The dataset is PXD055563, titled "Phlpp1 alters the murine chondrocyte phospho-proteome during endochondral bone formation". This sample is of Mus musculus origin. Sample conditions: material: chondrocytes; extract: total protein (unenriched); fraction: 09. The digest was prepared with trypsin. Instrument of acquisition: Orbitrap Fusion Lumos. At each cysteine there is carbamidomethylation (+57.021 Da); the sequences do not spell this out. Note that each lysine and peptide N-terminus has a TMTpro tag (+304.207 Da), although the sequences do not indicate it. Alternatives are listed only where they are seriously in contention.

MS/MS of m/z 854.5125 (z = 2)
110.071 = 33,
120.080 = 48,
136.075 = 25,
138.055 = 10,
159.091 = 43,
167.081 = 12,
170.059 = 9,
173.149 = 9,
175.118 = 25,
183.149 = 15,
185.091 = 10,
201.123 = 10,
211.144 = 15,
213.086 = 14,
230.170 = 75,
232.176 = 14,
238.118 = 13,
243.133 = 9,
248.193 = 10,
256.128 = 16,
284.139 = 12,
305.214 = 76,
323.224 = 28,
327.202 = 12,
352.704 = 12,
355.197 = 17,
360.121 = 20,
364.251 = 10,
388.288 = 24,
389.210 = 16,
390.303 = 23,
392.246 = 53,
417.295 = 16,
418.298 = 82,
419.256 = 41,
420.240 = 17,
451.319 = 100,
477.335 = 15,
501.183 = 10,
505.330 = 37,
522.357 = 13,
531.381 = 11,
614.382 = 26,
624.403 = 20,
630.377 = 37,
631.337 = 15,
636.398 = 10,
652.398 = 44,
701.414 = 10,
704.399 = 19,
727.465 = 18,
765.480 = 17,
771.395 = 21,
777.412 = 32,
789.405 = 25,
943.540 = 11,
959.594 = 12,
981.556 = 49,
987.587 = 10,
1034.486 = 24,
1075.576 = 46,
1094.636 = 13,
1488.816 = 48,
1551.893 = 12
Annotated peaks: 451.319 (y1); 614.382 (y2); 727.465 (y3); 943.540 (y5); 392.246 (b1); 505.330 (b2); 652.398 (b3); 765.480 (b4); 981.556 (b6); 1094.636 (b7); 364.251 (a1); 477.335 (a2); 624.403 (a3); 120.080 (imm F); 136.075 (imm Y); 305.214 (whole tag)
Possible sequences:
- SLFLTDLYK (very high)
Modifications: only the fixed ones
Monoisotopic mass: 1707.0104 Da
Explained intensity: 36%
Bond coverage: 7 of 8
Peptide ends: one end was not made by the enzyme